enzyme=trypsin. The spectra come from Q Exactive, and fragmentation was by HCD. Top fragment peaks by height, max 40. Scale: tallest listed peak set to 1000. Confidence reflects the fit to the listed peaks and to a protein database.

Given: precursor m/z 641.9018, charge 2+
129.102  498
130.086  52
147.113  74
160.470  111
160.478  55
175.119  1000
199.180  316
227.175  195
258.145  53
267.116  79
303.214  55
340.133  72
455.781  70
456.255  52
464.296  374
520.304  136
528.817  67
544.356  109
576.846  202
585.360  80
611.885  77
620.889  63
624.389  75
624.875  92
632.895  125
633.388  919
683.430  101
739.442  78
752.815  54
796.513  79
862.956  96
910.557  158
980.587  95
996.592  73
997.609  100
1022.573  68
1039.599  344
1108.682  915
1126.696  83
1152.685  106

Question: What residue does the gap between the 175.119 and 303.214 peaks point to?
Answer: Gap of 128.095 observed, consistent with residue mass 128.095 for lysine (K).

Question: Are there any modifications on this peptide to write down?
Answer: No, there is none to report.

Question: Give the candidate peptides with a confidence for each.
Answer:
* ILENLRLQKR | high

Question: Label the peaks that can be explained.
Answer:
y1: 175.119
parent-NH3 2+: 633.388
b9: 1108.682
y7 2+: 464.296
y8-NH3: 1039.599
a2: 199.180
y9-NH3 2+: 576.846
b2: 227.175
y7-NH3: 910.557
y8-NH3 2+: 520.304
parent-H2O 2+: 632.895
y4: 544.356
y9-NH3: 1152.685
y5-NH3: 683.430
b8: 980.587
y9 2+: 585.360
y6-NH3: 796.513
b6: 739.442
y7-NH3 2+: 455.781
y8 2+: 528.817
y2: 303.214